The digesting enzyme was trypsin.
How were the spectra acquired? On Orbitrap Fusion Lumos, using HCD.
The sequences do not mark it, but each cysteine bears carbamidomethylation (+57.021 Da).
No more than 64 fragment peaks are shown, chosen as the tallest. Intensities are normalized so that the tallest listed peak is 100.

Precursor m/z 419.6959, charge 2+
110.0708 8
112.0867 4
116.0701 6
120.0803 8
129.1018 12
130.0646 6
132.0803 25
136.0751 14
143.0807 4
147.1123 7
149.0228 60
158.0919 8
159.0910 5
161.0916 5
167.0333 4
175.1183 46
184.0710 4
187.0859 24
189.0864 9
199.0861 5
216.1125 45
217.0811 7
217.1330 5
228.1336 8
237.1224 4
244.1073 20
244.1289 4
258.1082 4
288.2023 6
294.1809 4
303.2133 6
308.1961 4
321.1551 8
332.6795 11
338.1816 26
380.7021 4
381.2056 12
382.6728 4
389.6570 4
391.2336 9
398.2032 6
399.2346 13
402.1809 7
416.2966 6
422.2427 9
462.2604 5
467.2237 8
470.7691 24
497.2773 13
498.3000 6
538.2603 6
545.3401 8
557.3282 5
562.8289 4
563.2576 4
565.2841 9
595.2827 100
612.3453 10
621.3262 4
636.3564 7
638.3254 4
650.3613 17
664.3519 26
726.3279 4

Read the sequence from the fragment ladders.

At charge 2+, a precursor m/z of 419.6959 gives a neutral mass of 837.377 Da.

From the C-terminus, the y series, with water plus one proton (19.018) as its origin:
y1 175.1183: +156.1005 = R
y2 338.1816: +163.0633 = Y
y3 467.2237: +129.0421 = E
y4 538.2603: +71.0366 = A
y5 595.2827: +57.0224 = G
Remainder from the last y ion to MH+: 243.10 = a gap (could be D + Q, or E + N, or G + W, in either order)

So far the sequence reads [243.10 Da]GAEYR, with masses in place of the unread parts.

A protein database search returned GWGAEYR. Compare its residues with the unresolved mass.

243.10 = GW (calculated 243.101)
Total: 837.377 Da calculated, 837.377 Da from the precursor.

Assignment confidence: good
Peaks accounted for: 175.12 y1, 338.18 y2, 467.22 y3, 538.26 y4, 595.28 y5, 244.11 b2, 158.09 y1-NH3, 321.16 y2-NH3, 382.67 y6-NH3^2, 216.11 a2, 258.11 internal-GAE, 112.09 imm. R-NH3, 136.08 imm. Y, 159.09 imm. W